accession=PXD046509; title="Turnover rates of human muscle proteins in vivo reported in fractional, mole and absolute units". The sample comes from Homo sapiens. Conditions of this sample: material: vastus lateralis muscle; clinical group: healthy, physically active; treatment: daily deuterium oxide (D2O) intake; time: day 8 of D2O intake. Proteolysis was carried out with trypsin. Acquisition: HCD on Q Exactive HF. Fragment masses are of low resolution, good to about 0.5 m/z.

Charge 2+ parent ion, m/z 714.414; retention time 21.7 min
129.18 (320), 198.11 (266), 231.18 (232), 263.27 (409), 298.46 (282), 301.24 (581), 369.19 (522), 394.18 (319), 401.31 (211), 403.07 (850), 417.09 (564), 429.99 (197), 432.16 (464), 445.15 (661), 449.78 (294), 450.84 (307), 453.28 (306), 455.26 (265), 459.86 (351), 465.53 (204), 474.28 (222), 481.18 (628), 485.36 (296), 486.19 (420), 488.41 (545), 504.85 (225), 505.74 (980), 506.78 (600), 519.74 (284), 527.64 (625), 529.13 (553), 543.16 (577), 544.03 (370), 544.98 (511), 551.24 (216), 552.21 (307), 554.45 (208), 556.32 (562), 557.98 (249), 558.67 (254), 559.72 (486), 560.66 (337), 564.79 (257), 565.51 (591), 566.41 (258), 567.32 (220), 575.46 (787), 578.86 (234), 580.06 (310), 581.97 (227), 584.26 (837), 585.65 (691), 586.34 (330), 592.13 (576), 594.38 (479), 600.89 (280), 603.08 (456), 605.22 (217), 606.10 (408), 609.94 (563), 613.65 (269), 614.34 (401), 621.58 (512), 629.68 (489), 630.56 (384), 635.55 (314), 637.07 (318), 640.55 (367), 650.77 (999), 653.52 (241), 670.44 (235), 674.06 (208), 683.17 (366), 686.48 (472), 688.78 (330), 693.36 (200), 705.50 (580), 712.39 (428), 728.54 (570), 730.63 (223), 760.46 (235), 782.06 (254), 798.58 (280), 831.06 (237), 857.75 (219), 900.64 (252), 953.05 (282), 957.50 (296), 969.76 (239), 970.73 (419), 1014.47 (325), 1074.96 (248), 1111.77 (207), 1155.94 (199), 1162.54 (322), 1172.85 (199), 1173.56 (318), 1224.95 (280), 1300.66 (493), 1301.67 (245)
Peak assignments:
| m/z | ion |
|---|---|
| 301.24 | y3 +GPK |
| 728.54 | y7 |
| 969.76 | y9 +LK |
| 485.36 | y9^2 |
| 1155.94 | y11 +GE |
| 900.64 | b10 |
| 129.18 | b2 or y1-H2O |
| 705.50 | prec-H2O^2 |
Top hit: GAGSGELKVTVKGPK
P(correct): 90%
Modifications: none | Molecular formula: C62H110N18O20 | Matched intensity: 8% | Residues the ladder does not order: G1-S4, G5-E6, L7-K8, V9-T10, V11-K12, G13-K15